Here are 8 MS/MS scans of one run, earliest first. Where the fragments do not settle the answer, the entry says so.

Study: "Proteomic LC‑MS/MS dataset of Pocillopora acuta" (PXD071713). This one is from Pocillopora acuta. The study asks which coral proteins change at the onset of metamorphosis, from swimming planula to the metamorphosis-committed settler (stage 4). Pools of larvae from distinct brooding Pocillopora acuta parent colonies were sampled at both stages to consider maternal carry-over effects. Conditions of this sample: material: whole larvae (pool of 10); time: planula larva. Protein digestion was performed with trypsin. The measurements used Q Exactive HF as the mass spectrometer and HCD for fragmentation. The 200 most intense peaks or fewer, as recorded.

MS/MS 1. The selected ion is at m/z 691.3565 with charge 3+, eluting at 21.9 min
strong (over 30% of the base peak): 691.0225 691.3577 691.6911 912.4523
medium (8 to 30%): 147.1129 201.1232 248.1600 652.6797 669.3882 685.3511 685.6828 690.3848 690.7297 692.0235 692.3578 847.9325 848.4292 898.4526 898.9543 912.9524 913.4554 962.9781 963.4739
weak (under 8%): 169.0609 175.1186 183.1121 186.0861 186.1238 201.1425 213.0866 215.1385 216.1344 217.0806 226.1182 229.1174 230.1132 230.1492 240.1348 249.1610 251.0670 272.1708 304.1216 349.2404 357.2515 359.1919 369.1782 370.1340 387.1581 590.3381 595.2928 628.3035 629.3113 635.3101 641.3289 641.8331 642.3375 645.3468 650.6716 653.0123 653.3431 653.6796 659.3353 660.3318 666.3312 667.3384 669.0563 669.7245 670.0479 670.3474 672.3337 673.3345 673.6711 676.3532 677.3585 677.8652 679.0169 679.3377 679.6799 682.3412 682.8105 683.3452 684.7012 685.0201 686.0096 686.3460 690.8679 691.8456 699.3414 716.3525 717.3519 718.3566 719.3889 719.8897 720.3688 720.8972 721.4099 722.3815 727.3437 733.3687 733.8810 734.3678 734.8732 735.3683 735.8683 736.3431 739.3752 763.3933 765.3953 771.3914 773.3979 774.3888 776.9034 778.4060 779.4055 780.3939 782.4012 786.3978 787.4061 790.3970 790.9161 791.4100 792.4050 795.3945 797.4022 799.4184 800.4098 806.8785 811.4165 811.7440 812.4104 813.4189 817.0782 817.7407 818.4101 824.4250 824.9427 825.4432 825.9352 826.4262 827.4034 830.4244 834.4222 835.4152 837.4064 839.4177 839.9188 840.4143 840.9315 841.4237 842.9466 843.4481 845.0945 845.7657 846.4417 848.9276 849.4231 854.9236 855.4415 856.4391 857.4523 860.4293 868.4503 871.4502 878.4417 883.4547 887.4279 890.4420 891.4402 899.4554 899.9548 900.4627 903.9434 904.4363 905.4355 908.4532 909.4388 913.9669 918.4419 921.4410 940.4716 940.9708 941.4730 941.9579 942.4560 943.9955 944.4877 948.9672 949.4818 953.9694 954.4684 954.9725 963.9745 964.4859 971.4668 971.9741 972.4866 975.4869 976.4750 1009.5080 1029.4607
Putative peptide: DRDLQAQANLRGELNETK as its M+1 isotope
Assignment confidence: 99%
Protein: Uncharacterized protein (pdam_00001018, A0A3M6T619)
Fragment annotation: 147.1129 [y_1], 248.1600 [y_2], 733.3687 [y_6], 790.3970 [y_7], 722.3815 [y_13(2+)], 842.9466 [y_15(2+)], 652.6797 [y_17(3+)], 387.1581 [b_3], 628.3035 [b_5], 699.3414 [b_6], 827.4034 [b_7], 641.3289 [b_11(2+)], 734.3678 [b_13(2+)], 790.9161 [b_14(2+)], 847.9325 [b_15(2+)], 912.4523 [b_16(2+)], 962.9781 [b_17(2+)], 230.1492 [y_2-H2O], 359.1919 [y_3-H2O], 716.3525 [y_6-NH3], 370.1340 [b_3-NH3], 782.4012 [b_14-NH3(2+)], 839.4177 [b_15-NH3(2+)], 903.9434 [b_16-NH3(2+)], 953.9694 [b_17-H2O(2+)], 685.0201 [parent-H2O(3+)], 685.3511 [parent-NH3(3+)], 691.0225 [parent(3+)], 186.0861 [internal-AN], 201.1232 [internal-DL-CO], 229.1174 [internal-DL], 249.1610 [y_2 13C], 629.3113 [b_5 13C], 641.8331 [b_11(2+) 13C], 642.3375 [b_11(2+) 13C2], 653.0123 [y_17(3+) 13C], 653.3431 [y_17(3+) 13C2], 653.6796 [y_17(3+) 13C3], 685.6828 [parent-NH3(3+) 13C], 691.3577 [parent(3+) 13C], 691.6911 [parent(3+) 13C2], 692.0235 [parent(3+) 13C3], 717.3519 [y_6-NH3 13C], 718.3566 [y_6-NH3 13C2], 734.8732 [b_13(2+) 13C], 735.3683 [b_13(2+) 13C2], 735.8683 [b_13(2+) 13C3], 839.9188 [b_15-NH3(2+) 13C], 840.4143 [b_15-NH3(2+) 13C2], 843.4481 [y_15(2+) 13C], 848.4292 [b_15(2+) 13C], 848.9276 [b_15(2+) 13C2], 849.4231 [b_15(2+) 13C3], 912.9524 [b_16(2+) 13C], 913.4554 [b_16(2+) 13C2], 954.4684 [b_17-H2O(2+) 13C], 954.9725 [b_17-H2O(2+) 13C2], 963.4739 [b_17(2+) 13C], 963.9745 [b_17(2+) 13C2]

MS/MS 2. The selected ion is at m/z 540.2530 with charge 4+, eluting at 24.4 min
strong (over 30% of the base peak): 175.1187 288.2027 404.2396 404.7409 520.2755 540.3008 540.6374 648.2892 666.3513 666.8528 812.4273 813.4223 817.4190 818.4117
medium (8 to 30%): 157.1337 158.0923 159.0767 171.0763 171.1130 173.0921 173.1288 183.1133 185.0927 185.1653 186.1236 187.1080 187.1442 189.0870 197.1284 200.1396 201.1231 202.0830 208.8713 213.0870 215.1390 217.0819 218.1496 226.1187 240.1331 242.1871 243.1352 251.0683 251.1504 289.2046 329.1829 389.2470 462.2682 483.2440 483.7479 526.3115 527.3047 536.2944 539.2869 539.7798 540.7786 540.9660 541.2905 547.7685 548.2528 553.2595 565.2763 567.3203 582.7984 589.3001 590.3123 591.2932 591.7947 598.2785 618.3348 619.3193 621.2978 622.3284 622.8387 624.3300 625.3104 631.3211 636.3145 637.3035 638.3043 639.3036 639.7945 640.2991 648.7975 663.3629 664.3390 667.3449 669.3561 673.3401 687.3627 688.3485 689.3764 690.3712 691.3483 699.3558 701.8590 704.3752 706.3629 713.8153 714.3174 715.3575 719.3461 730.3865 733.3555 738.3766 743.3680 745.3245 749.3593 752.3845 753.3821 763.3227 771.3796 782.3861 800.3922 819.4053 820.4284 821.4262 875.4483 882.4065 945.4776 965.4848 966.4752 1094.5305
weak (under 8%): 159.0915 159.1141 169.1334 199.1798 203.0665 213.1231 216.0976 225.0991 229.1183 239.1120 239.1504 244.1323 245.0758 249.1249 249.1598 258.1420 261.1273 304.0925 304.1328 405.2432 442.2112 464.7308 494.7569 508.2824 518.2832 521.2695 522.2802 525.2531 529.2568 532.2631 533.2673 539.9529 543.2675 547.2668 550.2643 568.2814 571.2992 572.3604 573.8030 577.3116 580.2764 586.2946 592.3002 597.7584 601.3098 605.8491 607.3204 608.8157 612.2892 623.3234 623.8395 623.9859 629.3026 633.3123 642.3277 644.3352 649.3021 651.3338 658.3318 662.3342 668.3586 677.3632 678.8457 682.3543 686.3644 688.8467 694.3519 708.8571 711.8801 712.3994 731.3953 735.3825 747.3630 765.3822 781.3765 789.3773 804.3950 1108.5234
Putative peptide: EKMATSDVNSEFEYHTIR as its M+1 isotope
Assignment confidence: 95%
Protein: Protein DD3-3 (pdam_00003549, A0A3M6V6G1)
Fragment annotation: 175.1187 [y_1], 288.2027 [y_2], 389.2470 [y_3], 526.3115 [y_4], 689.3764 [y_5], 818.4117 [y_6], 965.4848 [y_7], 483.2440 [y_7(2+)], 1094.5305 [y_8], 547.7685 [y_8(2+)], 591.2932 [y_9(2+)], 258.1420 [b_2], 648.2892 [b_6], 763.3227 [b_7], 158.0923 [y_1-NH3], 186.1236 [y_3-H2O(2+)], 800.3922 [y_6-H2O], 639.3036 [y_10-H2O(2+)], 639.7945 [y_10-NH3(2+)], 240.1331 [b_2-H2O], 442.2112 [b_4-H2O], 543.2675 [b_5-H2O], 745.3245 [b_7-H2O], 304.1328 [internal-MAT], 289.2046 [y_2 13C], 483.7479 [y_7(2+) 13C], 591.7947 [y_9(2+) 13C], 592.3002 [y_9(2+) 13C2], 640.2991 [y_10-NH3(2+) 13C]

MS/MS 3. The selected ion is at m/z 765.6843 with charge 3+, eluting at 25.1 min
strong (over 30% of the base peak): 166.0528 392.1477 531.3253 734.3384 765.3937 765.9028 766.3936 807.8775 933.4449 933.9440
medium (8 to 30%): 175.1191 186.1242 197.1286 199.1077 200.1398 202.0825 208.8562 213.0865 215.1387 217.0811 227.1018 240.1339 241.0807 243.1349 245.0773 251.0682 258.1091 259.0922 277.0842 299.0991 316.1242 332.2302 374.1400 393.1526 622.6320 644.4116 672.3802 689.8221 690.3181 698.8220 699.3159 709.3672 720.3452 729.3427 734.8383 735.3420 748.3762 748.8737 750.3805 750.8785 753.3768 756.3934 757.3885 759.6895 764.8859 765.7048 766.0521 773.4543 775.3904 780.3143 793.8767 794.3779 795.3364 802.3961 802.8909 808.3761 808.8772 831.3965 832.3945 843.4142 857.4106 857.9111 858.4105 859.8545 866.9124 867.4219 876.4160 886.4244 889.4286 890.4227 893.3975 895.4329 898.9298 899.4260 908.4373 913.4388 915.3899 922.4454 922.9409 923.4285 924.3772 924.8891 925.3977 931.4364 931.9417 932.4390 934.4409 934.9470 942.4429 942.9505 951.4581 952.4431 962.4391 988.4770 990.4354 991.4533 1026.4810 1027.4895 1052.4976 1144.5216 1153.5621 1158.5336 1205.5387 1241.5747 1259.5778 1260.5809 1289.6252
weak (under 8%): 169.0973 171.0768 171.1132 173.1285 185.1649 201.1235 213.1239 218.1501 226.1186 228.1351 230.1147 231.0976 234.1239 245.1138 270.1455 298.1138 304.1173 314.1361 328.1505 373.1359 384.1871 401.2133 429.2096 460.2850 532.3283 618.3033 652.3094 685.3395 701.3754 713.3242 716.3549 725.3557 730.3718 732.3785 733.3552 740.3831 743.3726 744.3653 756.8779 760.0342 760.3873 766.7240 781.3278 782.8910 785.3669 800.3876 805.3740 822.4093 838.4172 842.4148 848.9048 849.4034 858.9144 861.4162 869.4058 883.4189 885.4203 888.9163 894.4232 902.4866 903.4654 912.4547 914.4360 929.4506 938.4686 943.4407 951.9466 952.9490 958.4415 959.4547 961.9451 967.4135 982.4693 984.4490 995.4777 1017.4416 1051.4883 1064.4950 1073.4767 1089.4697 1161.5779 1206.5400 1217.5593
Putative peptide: ELEGIDRESDEKLTDMEER as its M+1 isotope
Assignment confidence: 25%
Alternatives: something unlisted, probability 75%
Fragment annotation: 175.1191 [y_1], 780.3143 [y_6], 893.3975 [y_7], 933.4449 [y_15(2+)], 961.9451 [y_16(2+)], 1026.4810 [y_17(2+)], 243.1349 [b_2], 942.4429 [b_8], 1144.5216 [b_10], 931.4364 [b_16(2+)], 1017.4416 [y_17-H2O(2+)], 857.4106 [b_15-NH3(2+)], 1051.4883 [b_18-H2O(2+)], 215.1387 [a_2], 759.6895 [parent-NH3(3+)], 857.9111 [b_15-NH3(2+) 13C], 858.4105 [b_15-NH3(2+) 13C2], 858.9144 [b_15-NH3(2+) 13C3], 931.9417 [b_16(2+) 13C], 932.4390 [b_16(2+) 13C2], 933.9440 [y_15(2+) 13C], 934.4409 [y_15(2+) 13C2], 934.9470 [y_15(2+) 13C3], 943.4407 [b_8 13C], 962.4391 [y_16(2+) 13C]

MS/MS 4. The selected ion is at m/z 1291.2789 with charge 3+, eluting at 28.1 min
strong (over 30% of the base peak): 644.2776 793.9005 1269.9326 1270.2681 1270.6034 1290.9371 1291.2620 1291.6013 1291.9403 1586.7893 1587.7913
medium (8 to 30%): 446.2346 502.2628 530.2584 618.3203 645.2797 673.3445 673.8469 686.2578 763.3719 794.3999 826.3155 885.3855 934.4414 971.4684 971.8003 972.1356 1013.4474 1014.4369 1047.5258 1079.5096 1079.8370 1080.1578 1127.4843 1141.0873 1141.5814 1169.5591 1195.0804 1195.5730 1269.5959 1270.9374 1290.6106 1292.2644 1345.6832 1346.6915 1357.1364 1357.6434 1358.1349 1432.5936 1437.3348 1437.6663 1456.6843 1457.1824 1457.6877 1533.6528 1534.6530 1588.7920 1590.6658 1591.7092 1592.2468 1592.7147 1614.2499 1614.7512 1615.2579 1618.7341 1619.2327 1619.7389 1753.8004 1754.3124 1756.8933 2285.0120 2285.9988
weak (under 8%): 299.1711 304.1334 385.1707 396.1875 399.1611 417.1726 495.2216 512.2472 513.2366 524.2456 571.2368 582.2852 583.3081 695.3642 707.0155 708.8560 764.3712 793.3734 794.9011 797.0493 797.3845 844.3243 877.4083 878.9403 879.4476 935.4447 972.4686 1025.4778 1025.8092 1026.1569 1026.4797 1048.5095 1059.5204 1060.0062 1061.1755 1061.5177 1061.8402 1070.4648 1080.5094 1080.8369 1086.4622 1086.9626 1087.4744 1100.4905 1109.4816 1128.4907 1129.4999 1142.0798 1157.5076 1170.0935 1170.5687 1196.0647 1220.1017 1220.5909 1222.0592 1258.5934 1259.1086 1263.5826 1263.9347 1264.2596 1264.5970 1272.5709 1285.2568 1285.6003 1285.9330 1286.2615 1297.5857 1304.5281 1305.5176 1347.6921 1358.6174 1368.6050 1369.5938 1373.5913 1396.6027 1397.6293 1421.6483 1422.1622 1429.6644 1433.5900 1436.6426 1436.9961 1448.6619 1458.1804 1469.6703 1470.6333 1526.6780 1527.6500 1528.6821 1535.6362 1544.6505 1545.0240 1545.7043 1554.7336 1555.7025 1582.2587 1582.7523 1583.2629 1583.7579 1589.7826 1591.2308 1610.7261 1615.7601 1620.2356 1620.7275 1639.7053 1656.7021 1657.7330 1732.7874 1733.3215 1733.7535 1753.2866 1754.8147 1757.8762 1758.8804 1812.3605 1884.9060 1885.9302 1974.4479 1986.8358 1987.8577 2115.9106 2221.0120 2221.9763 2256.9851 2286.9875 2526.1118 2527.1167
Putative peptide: QGFRGDP[Oxidation]GAQGSM[Oxidation]GATGPP[Oxidation]GIQGLP[Oxidation]GAP[Oxidation]GKLGNP[Oxidation]GFP[Oxidation]GTR
Assignment confidence: 35%
Alternatives: something unlisted, probability 65%
Fragment annotation: 446.2346 [y_4], 763.3719 [y_7], 877.4083 [y_8], 934.4414 [y_9], 1047.5258 [y_10], 1345.6832 [y_13], 673.3445 [y_13(2+)], 1586.7893 [y_16], 793.9005 [y_16(2+)], 1756.8933 [y_18], 644.2776 [b_6-NH3], 885.3855 [b_9-NH3], 1013.4474 [b_10-NH3], 1070.4648 [b_11-NH3], 1304.5281 [b_13-NH3], 1432.5936 [b_15-NH3], 1590.6658 [b_17-NH3], 299.1711 [internal-GIQ], 645.2797 [b_6-NH3 13C], 673.8469 [y_13(2+) 13C], 764.3712 [y_7 13C], 794.3999 [y_16(2+) 13C], 794.9011 [y_16(2+) 13C2], 935.4447 [y_9 13C], 1346.6915 [y_13 13C], 1347.6921 [y_13 13C2], 1433.5900 [b_15-NH3 13C], 1587.7913 [y_16 13C], 1588.7920 [y_16 13C2], 1589.7826 [y_16 13C3]

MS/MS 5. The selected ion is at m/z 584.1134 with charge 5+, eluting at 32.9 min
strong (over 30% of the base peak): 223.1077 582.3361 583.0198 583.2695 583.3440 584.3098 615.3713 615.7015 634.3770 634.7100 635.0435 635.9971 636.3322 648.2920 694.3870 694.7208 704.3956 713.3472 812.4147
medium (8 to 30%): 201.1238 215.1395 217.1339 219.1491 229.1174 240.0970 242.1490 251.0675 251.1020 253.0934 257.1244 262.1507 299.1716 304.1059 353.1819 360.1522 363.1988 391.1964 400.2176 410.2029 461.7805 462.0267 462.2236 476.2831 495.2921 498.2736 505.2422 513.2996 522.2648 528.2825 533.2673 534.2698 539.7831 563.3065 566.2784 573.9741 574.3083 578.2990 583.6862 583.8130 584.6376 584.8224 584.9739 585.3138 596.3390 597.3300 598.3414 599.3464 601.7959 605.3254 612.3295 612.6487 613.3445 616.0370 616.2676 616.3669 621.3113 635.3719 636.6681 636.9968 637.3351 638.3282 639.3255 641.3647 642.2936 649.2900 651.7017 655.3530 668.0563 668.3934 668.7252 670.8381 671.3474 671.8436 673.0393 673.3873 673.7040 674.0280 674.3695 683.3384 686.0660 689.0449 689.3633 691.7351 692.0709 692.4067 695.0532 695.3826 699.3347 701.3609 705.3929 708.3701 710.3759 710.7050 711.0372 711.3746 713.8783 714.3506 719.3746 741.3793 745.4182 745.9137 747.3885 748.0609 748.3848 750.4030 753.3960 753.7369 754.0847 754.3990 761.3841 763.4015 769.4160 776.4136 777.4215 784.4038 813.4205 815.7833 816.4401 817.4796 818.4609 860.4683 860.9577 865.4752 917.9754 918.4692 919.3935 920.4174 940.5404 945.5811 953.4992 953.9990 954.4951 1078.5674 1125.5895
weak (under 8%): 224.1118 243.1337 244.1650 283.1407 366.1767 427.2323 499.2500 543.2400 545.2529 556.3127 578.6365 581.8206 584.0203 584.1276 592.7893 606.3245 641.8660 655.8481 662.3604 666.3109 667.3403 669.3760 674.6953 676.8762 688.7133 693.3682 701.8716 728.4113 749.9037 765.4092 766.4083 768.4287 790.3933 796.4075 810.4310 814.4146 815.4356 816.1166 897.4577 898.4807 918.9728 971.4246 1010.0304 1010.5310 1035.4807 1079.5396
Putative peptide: TIQGLQQQIADTEHAHAQKLVELTSR as its M+1 isotope
Assignment confidence: 98%
Protein: Rootletin-like coiled-coil domain-containing protein (pdam_00009995, A0A3M6V0K0)
Fragment annotation: 262.1507 [y_2], 363.1988 [y_3], 476.2831 [y_4], 605.3254 [y_5], 704.3956 [y_6], 817.4796 [y_7], 945.5811 [y_8], 676.8762 [y_12(2+)], 745.4182 [y_13(2+)], 860.4683 [y_15(2+)], 573.9741 [y_15(3+)], 917.9754 [y_16(2+)], 612.3295 [y_16(3+)], 953.4992 [y_17(2+)], 635.9971 [y_17(3+)], 1010.0304 [y_18(2+)], 673.7040 [y_18(3+)], 215.1395 [b_2], 400.2176 [b_4], 513.2996 [b_5], 641.3647 [b_6], 769.4160 [b_7], 495.2921 [b_5-H2O], 299.1716 [internal-IQG], 427.2323 [internal-QGLQ], 574.3083 [y_15(3+) 13C], 606.3245 [y_5 13C], 636.3322 [y_17(3+) 13C], 636.6681 [y_17(3+) 13C2], 636.9968 [y_17(3+) 13C3], 705.3929 [y_6 13C], 745.9137 [y_13(2+) 13C], 918.4692 [y_16(2+) 13C], 918.9728 [y_16(2+) 13C2], 953.9990 [y_17(2+) 13C], 954.4951 [y_17(2+) 13C2], 1010.5310 [y_18(2+) 13C]

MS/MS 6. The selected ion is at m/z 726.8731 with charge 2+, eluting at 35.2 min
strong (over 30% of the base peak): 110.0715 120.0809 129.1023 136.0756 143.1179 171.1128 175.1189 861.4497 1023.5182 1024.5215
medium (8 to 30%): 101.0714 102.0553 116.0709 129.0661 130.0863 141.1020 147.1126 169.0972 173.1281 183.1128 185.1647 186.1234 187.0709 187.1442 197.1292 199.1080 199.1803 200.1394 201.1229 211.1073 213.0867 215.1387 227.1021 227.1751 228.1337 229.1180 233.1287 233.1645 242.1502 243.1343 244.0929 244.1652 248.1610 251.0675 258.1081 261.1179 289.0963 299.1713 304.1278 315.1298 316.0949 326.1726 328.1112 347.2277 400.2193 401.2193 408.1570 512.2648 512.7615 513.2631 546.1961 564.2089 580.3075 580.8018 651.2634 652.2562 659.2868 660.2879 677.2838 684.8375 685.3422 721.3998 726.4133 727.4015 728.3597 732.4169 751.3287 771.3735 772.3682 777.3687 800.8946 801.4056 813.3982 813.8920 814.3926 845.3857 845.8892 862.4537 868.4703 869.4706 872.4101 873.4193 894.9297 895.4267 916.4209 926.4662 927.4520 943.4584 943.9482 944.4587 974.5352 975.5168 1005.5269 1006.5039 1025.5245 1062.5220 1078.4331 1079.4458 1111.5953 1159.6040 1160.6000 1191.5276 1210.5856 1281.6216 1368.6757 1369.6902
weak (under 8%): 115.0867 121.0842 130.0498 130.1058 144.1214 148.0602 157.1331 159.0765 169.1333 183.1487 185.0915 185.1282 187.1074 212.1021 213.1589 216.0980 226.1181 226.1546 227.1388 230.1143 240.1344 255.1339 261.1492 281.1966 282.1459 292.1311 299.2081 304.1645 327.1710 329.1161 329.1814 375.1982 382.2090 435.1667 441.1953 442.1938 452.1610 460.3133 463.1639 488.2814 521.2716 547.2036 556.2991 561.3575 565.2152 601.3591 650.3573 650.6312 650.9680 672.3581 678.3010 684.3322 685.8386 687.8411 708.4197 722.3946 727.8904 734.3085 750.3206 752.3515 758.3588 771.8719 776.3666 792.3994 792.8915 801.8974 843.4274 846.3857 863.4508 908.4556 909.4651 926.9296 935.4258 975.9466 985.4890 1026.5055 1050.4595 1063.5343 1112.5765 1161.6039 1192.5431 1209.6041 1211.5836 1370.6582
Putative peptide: GIAGEPCDFTIVTK as its M+2 isotope
Assignment confidence: 90%
Fragment annotation: 147.1126 [y_1], 248.1610 [y_2], 347.2277 [y_3], 460.3133 [y_4], 561.3575 [y_5], 926.4662 [y_8], 1023.5182 [y_9], 512.2648 [y_9(2+)], 171.1128 [b_2], 242.1502 [b_3], 299.1713 [b_4], 129.1023 [y_1-H2O], 130.0863 [y_1-NH3], 908.4556 [y_8-H2O], 143.1179 [a_2], 258.1081 [internal-AGE], 316.0949 [internal-PCD], 463.1639 [internal-PCDF], 564.2089 [internal-PCDFT], 102.0553 [immonium E], 120.0809 [immonium F], 121.0842 [immonium F 13C], 130.1058 [y_1-H2O 13C], 144.1214 [a_2 13C], 512.7615 [y_9(2+) 13C], 513.2631 [y_9(2+) 13C2], 565.2152 [internal-PCDFT 13C], 909.4651 [y_8-H2O 13C], 1024.5215 [y_9 13C], 1025.5245 [y_9 13C2]

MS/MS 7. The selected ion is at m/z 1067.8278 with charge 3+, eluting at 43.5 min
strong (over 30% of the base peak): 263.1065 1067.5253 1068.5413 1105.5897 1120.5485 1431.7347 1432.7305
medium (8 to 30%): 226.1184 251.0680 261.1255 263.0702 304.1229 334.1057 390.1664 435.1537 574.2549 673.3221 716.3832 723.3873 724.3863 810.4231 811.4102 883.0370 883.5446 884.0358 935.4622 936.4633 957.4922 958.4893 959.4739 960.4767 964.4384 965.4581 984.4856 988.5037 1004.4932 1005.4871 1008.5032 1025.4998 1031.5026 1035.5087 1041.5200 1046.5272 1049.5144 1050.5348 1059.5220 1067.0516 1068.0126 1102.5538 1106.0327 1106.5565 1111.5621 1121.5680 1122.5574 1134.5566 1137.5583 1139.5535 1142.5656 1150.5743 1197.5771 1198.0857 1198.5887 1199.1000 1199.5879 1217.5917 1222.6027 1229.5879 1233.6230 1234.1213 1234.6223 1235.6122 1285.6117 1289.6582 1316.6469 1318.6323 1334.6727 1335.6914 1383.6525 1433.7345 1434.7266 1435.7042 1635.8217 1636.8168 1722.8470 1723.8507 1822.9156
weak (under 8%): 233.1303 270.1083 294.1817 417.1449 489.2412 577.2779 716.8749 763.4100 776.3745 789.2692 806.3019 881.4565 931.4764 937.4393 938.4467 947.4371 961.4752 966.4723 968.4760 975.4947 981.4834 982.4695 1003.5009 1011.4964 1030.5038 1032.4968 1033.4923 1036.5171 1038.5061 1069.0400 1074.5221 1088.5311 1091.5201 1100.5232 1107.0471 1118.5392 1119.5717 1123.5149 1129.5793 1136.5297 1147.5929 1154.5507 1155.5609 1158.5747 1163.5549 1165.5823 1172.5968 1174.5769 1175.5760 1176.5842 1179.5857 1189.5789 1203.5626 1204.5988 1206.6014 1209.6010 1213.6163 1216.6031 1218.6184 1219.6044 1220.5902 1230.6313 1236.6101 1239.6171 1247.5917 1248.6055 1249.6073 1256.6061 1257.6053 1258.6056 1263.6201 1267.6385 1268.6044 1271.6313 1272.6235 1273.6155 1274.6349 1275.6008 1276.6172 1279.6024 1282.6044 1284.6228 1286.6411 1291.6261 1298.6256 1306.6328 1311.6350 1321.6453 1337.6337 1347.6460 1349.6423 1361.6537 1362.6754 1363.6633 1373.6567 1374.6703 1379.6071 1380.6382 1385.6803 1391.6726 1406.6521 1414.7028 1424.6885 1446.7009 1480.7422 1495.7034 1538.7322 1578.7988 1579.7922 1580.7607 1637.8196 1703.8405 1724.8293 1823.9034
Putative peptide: M[Oxidation]DATANDAPSPYEVSGFPTIYFSPMYGKK as its M+1 isotope
Assignment confidence: 99%
Fragment annotation: 723.3873 [y_6], 810.4231 [y_7], 957.4922 [y_8], 1120.5485 [y_9], 1233.6230 [y_10], 1334.6727 [y_11], 1431.7347 [y_12], 716.3832 [y_12(2+)], 1578.7988 [y_13], 1635.8217 [y_14], 1722.8470 [y_15], 1106.0327 [y_19(2+)], 1383.6525 [y_25(2+)], 263.0702 [b_2], 334.1057 [b_3], 435.1537 [b_4], 806.3019 [b_8], 1102.5538 [y_9-H2O], 1216.6031 [y_10-NH3], 1316.6469 [y_11-H2O], 1414.7028 [y_12-NH3], 1189.5789 [y_21-NH3(2+)], 1282.6044 [y_23-NH3(2+)], 270.1083 [b_3-CH4SO], 417.1449 [b_4-H2O], 789.2692 [b_8-NH3], 390.1664 [internal-PYE], 577.2779 [internal-PMYGK], 673.3221 [internal-PSPYEV], 724.3863 [y_6 13C], 958.4893 [y_8 13C], 1234.6223 [y_10 13C], 1432.7305 [y_12 13C], 1433.7345 [y_12 13C2], 1434.7266 [y_12 13C3], 1579.7922 [y_13 13C], 1636.8168 [y_14 13C], 1637.8196 [y_14 13C2], 1723.8507 [y_15 13C]

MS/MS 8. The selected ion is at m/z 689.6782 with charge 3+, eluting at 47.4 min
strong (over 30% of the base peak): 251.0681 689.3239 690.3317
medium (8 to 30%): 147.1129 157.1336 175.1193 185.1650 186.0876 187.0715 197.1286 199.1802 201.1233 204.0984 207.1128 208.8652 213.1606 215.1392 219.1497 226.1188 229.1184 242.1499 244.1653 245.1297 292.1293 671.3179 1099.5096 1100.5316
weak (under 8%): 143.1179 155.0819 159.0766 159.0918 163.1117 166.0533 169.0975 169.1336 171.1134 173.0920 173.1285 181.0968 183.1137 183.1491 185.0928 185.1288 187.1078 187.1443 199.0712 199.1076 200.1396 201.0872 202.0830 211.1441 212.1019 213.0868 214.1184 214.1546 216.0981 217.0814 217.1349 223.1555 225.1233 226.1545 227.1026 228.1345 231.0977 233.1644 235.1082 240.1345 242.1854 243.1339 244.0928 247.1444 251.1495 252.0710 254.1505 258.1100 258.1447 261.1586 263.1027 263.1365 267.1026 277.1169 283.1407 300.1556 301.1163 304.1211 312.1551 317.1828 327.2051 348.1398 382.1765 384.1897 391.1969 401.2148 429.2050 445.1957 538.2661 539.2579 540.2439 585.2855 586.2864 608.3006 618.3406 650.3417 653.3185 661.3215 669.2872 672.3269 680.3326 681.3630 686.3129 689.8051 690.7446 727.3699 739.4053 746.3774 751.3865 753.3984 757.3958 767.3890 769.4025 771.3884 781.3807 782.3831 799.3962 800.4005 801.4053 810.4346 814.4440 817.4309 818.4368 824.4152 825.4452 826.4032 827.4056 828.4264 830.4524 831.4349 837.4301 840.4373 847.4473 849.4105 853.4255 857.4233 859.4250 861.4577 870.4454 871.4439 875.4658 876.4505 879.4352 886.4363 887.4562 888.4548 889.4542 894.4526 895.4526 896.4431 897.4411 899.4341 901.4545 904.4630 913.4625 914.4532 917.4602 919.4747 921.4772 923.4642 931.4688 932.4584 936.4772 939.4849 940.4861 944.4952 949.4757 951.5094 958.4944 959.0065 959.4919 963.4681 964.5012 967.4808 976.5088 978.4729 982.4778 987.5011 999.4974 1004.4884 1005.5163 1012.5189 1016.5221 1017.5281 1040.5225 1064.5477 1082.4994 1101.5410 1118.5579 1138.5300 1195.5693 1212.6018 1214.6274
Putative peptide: TGNGVGAEINADIFVYQLQG as its M+1 isotope
Assignment confidence: 90%
Fragment annotation: 204.0984 [y_2], 317.1828 [y_3], 608.3006 [y_5], 159.0766 [b_2], 686.3129 [b_8], 799.3962 [b_9], 1099.5096 [b_12], 186.0876 [y_2-H2O], 187.0715 [y_2-NH3], 300.1556 [y_3-NH3], 1064.5477 [y_9-H2O], 539.2579 [b_7-H2O], 540.2439 [b_7-NH3], 669.2872 [b_8-NH3], 781.3807 [b_9-H2O], 1195.5693 [b_13-NH3], 782.3831 [b_9-H2O 13C], 800.4005 [b_9 13C], 801.4053 [b_9 13C2]